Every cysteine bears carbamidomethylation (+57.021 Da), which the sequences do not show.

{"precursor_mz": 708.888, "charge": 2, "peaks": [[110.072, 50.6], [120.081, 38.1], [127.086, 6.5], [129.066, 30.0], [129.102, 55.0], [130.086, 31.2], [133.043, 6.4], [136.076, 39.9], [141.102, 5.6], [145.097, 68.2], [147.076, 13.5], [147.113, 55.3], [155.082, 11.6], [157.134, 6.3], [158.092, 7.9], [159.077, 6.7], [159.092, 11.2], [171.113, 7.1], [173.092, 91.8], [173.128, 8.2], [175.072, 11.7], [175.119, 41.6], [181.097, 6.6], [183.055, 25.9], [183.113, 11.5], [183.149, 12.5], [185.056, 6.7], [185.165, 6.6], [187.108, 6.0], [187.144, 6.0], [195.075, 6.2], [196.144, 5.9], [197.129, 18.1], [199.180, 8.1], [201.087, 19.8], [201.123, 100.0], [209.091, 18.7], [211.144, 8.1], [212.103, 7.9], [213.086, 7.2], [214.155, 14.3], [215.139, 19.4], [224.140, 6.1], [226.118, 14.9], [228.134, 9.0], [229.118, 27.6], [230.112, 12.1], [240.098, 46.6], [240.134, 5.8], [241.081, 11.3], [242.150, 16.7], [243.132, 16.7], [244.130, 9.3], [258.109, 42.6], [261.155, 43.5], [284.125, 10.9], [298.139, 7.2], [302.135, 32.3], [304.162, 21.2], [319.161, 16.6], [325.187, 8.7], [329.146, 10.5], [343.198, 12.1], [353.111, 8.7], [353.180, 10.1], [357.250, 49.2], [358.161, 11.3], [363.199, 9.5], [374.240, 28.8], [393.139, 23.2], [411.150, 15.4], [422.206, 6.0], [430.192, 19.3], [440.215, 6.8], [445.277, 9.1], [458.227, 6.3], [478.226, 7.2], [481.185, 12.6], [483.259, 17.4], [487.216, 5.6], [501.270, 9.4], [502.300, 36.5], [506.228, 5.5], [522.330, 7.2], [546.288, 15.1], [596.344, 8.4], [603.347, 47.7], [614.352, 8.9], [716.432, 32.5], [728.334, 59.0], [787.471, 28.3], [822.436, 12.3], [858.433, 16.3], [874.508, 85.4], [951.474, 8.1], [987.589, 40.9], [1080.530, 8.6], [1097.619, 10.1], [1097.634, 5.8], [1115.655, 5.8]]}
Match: TAEQLSALTGALNK - 0.99
Chemical formula: C60H105N17O22
Theoretical neutral mass: 1415.7620 Da
Cleavages seen: 12 of 13
Observed mass: 1415.761 Da
Peptide ends: one end was not made by the enzyme
Order not shown by the fragments: T1-A2
What each peak is: {"y(1)-H2O": 129.102, "y(1)-NH3": 130.086, "a(2)": 145.097, "y(1)": 147.113, "b(2)-H2O": 155.082, "b(2)": 173.092, "int. TGA-H2O": 212.103, "int. TGA": 230.112, "int. GAL": 242.150, "y(2)-NH3": 244.130, "y(2)": 261.155, "b(3)-H2O": 284.125, "b(3)": 302.135, "int. AEQ": 329.146, "int. ALTG": 343.198, "y(3)": 374.240, "b(4)": 430.192, "y(4)": 445.277, "int. EQLS": 458.227, "y(5)": 502.300, "y(6)": 603.347, "y(7)": 716.432, "y(8)": 787.471, "y(9)": 874.508, "y(10)": 987.589, "y(11)-H2O": 1097.634}

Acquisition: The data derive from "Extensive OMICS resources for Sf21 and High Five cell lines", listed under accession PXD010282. Species in the dataset: Spodoptera frugiperda and Trichoplusia ni. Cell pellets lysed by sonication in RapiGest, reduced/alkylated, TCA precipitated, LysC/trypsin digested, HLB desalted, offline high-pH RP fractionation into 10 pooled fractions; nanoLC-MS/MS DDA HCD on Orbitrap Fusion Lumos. The proteins underwent trypsin digestion. Fragment m/z values are singly charged equivalents where a charge could be assigned, and as recorded otherwise.